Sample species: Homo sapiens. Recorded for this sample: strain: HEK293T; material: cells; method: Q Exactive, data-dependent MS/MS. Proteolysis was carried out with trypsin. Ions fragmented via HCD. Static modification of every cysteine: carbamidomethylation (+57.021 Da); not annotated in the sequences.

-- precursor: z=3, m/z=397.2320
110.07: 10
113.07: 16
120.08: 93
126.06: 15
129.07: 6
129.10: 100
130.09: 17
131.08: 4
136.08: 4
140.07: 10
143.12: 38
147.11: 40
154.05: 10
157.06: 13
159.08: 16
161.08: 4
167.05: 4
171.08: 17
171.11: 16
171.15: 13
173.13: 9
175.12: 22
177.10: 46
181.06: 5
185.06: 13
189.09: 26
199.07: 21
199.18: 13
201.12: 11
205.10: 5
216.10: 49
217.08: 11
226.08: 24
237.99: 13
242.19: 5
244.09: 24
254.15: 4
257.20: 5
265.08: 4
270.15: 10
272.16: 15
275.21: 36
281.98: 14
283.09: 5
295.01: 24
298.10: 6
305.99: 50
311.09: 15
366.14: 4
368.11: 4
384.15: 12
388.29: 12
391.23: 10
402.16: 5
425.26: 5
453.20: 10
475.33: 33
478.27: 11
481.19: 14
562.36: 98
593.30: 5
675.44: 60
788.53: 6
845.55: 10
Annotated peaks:
ion	m/z
y1-H2O	129.10
y5	562.36
y6	675.44
a2	216.10
y1	147.11
y2	275.21
y4	475.33
b2	244.09
b2-H2O	226.08
y1-NH3	130.09
int. TGL	272.16
y3	388.29
b4-H2O	384.15
y8	845.55
y7	788.53
y2-H2O	257.20
b4	402.16
int. TGL-H2O	254.15
Call: NETGLLSSIKK
Reliability: 0.99
Modified residues: none
Molecular formula: C51H92N14O18
Theoretical neutral mass: 1188.6714 Da
Cleavages seen: 9 of 10
Source protein: CTD small phosphatase-like protein 2 (CTDSPL2, Q05D32)
Taxon: Homo sapiens